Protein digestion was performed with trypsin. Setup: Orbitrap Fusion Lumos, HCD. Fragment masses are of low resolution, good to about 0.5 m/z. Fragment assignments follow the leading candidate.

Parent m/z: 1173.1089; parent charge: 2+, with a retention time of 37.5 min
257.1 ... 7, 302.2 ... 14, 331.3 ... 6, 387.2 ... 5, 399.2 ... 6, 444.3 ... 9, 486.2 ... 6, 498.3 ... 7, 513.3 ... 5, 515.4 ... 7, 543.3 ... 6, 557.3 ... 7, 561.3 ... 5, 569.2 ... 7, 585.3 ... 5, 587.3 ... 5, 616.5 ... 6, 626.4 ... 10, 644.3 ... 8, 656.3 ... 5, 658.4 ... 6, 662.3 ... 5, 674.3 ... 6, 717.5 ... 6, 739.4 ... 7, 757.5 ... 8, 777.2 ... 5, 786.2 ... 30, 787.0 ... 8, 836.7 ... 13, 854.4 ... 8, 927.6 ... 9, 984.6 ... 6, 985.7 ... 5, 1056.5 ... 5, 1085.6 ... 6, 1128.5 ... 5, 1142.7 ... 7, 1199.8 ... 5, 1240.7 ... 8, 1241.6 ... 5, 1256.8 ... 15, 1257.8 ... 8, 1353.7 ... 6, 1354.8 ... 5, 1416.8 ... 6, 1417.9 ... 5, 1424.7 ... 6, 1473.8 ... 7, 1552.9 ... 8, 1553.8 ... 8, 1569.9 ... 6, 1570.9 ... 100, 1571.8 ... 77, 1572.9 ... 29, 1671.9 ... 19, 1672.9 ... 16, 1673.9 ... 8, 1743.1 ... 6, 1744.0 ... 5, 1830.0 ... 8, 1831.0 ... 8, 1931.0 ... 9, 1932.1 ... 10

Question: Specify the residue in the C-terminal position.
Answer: K (lysine).

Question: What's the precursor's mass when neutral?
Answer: A neutral mass of 2344.203 Da follows from (m/z − 1.00728) × 2.

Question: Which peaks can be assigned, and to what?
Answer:
- 331.3: y3
- 444.3: y4
- 515.4: y5
- 616.5: y6
- 717.5: y7
- 927.6: y9
- 984.6: y10
- 1085.6: y11
- 1142.7: y12
- 1199.8: y13
- 1256.8: y14
- 1416.8: y15
- 1473.8: y16
- 1570.9: y17
- 786.2: y17^2
- 1671.9: y18
- 836.7: y18^2
- 1743.1: y19
- 1830.0: y20
- 1931.0: y21
- 302.2: b3
- 674.3: b7
- 1552.9: y17-18
- 585.3: b6-18
- 656.3: b7-18
- 757.5: b8-18
- 854.4: b9-18
- 1128.5: b12-18
- 1257.8: y14+i
- 1417.9: y15+i
- 1571.8: y17+i
- 1672.9: y18+i
- 1744.0: y19+i
- 1932.1: y21+i

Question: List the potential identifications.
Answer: VAMITSATPGC[+57.0215]GGGTGPITTALLAK (almost certain)

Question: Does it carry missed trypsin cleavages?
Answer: Zero.